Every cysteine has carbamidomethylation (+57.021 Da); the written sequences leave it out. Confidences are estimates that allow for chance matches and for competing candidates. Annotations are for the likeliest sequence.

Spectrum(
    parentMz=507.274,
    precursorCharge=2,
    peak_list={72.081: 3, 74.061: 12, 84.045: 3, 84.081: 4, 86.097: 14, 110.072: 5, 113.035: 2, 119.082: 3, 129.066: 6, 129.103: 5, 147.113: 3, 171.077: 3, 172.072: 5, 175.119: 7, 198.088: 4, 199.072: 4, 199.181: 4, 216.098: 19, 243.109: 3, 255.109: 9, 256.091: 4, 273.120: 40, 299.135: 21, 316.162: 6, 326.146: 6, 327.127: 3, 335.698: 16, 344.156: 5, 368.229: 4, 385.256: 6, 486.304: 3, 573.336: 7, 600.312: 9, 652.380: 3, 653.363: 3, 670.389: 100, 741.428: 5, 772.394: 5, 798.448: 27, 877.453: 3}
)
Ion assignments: 74.061 a1, 86.097 immonium L/I, 129.066 internal-GA, 172.072 internal-NG, 175.119 y1, 198.088 b2-H2O, 199.072 b2-NH3, 216.098 b2, 243.109 internal-NGA, 255.109 b3-H2O, 256.091 b3-NH3, 273.120 b3, 316.162 a4, 326.146 b4-H2O, 327.127 b4-NH3, 335.698 y6++, 344.156 b4, 368.229 y3-NH3, 385.256 y3, 486.304 y4, 573.336 y5, 652.380 y6-H2O, 653.363 y6-NH3, 670.389 y6, 741.428 y7, 798.448 y8
Candidate sequences:
  TNGAPSTPIR [confident]
Mods: none
Elemental formula: C42H72N14O15
Theoretical neutral mass: 1012.5302 Da
Matched intensity: 81%
Bond coverage: 7 of 9
Order not fixed by the main ion series: T1-N2, P8-I9

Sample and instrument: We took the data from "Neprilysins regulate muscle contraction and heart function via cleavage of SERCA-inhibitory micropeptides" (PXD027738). The sample derives from Drosophila melanogaster. enzyme=trypsin. The data come from Q Exactive.